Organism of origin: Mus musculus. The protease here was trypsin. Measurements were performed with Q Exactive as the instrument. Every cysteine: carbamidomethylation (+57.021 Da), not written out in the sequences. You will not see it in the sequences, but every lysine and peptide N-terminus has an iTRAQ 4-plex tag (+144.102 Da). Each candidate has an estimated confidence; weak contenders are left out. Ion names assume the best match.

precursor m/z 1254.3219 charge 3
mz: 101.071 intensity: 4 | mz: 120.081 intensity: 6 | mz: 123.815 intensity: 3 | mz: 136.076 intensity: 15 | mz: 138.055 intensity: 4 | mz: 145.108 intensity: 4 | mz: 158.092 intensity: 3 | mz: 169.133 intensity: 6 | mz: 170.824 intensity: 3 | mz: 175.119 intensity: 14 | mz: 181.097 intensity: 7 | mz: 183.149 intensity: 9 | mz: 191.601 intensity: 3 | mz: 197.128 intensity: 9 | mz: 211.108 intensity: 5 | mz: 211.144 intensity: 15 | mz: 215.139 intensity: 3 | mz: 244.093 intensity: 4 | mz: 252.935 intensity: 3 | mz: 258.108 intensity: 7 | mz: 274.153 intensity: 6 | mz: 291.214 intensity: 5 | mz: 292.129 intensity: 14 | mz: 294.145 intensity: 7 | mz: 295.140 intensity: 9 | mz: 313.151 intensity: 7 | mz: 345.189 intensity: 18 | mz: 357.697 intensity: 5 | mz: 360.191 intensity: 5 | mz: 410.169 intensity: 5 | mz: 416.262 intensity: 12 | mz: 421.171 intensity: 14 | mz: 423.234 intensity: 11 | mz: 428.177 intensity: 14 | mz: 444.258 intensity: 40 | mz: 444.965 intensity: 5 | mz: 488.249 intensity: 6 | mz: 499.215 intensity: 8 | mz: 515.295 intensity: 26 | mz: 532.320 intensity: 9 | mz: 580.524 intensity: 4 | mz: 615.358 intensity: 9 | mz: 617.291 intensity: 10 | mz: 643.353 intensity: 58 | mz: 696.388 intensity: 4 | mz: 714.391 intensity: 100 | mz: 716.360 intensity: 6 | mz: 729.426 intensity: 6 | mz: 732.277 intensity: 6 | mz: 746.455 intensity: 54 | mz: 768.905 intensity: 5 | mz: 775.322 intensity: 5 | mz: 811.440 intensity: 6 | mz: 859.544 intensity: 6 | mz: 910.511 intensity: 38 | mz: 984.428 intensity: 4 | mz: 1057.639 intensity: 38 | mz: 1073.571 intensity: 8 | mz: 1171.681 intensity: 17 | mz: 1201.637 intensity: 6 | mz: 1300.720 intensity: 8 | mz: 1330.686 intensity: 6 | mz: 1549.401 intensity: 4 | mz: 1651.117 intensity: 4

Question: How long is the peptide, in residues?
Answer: Residues: 33.

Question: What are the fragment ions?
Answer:
175.119 y1+ +R
423.234 y3+ +TF
746.455 y6+ +PII
859.544 y7+ +L
1057.639 y9+ +PT
1171.681 y10+ +N
1300.720 y11+ +E
274.153 b1+ +E
345.189 b2+ +A
444.258 b3+ +V
515.295 b4+ +A
643.353 b5+ +Q
714.391 b6+ +A
811.440 b7+ +P
910.511 b8+ +V
1073.571 b9+ +Y
1201.637 b10+ +Q
1330.686 b11+ +E
158.092 y1-NH3+
729.426 y6-NH3+
416.262 a3+
615.358 a5+
169.133 internal PV-CO
183.149 internal LP-CO
197.128 internal PV
211.144 internal LP
215.139 internal TL
244.093 internal QD
258.108 internal QE
292.129 internal YQ
295.140 internal PSQ-H2O
313.151 internal PSQ
360.191 internal PVY
421.171 internal YQE
428.177 internal PSQD
488.249 internal PVYQ
499.215 internal PSQDA
617.291 internal PVYQE
716.360 internal PVYQEV
101.071 immonium Q
120.081 immonium F
136.076 immonium Y
145.108 whole tag

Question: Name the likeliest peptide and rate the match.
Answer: EAVAQAPVYQEVTLATPSQDAFENPTLPIITFR, probability 99%

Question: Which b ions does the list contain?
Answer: b1, b2, b3, b4, b5, b6, b7, b8, b9, b10 and b11.

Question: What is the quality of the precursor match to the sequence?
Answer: The calculated m/z is 1254.3233, so the error is -1.1 ppm.